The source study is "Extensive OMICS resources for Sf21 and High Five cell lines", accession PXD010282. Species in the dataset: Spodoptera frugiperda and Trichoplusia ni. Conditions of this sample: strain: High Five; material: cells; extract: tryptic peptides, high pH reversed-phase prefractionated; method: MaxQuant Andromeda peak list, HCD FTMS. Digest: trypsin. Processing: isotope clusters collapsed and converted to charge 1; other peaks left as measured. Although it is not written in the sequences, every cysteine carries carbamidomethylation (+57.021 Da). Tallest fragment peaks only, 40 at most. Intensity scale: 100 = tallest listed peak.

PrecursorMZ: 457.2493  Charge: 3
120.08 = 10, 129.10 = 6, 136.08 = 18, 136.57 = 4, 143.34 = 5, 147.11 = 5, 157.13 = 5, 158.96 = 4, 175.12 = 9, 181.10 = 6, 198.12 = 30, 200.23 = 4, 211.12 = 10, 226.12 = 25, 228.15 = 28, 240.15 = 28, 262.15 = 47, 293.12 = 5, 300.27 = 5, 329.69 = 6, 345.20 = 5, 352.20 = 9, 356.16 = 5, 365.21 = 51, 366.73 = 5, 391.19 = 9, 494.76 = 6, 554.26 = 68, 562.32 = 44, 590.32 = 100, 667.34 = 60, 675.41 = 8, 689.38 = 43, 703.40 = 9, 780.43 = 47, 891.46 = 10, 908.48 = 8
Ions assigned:
175.12,y1 +R
262.15,y2 +S
391.19,y3 +E
554.26,y4 +Y
667.34,y5 +L
780.43,y6 +L
908.48,y7 +Q
228.15,b2 +AR
365.21,b3 +H
590.32,b5 +PQ
703.40,b6 +L
352.20,b6++
891.46,y7-NH3
494.76,y8-NH3++
211.12,b2-NH3
562.32,a5
198.12,internal-PQ-CO
226.12,internal-PQ
136.08,imm. Y
Peptide: ARHPQLLYESR [0.99]
Theoretical neutral mass: 1368.7262 Da; Error: -0.1 ppm; Residues the ladder does not order: A1-R2